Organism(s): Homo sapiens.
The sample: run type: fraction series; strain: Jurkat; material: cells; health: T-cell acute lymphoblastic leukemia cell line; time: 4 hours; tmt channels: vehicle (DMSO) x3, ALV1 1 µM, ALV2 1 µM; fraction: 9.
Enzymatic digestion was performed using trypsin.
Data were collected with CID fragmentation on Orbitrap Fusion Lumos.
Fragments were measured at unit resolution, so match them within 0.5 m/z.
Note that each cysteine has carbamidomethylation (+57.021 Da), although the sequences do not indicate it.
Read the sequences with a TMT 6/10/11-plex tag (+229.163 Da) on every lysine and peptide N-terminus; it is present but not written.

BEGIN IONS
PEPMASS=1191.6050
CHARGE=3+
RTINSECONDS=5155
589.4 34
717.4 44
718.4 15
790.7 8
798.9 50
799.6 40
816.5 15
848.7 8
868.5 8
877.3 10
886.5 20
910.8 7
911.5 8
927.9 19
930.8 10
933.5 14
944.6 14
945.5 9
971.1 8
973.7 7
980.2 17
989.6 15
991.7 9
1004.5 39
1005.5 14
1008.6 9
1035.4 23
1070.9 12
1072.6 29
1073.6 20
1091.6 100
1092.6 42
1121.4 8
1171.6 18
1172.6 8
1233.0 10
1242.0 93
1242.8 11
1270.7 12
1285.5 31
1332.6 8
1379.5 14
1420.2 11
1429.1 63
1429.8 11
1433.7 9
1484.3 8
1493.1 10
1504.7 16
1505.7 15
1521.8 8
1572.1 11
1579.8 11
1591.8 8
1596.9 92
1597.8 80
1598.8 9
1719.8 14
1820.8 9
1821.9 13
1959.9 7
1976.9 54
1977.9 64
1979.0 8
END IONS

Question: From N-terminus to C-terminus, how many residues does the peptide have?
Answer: 33 residues long.

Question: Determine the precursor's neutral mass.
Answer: It comes to 3571.793 Da, via (m/z − 1.00728) × 3.

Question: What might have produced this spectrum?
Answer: ASETVSEASPGSTASQTGVPTQVVQQVQGTQQR (99%)

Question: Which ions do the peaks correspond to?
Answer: y5 (589.4); y6 or b5 (717.4); y14 2+ (798.9); y7 (816.5); y15 2+ (848.7); y16 2+ (877.3); b17 2+ (910.8); y17 2+ (927.9); b7 (933.5); y8 (944.6); y8 13C (945.5); b19-H2O 2+ (980.2); y18 2+ (991.7); b8 (1004.5); b8 13C (1005.5); y19 2+ (1035.4); y20 2+ (1070.9); y9 (1072.6); b9 (1091.6); b9 13C (1092.6); y21 2+ (1121.4); y10 (1171.6); y10 13C (1172.6); y24 2+ (1242.0); y11 (1270.7); y25 2+ (1285.5); b12 (1332.6); b26 2+ (1379.5); y28 2+ or b27 2+ (1429.1); b13 (1433.7); b28 2+ (1493.1); b14 (1504.7); b14 13C (1505.7); b30 2+ (1572.1); y14-NH3 (1579.8); b15 (1591.8); y14 (1596.9); y14 13C (1597.8); b16 (1719.8); b17 (1820.8); b19-NH3 (1959.9); b19 (1976.9); b19 13C (1977.9)

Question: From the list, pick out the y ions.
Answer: y5, y7, y8, y9, y10, y11, y14, y15, y16, y17, y18, y19, y20, y21, y24 and y25.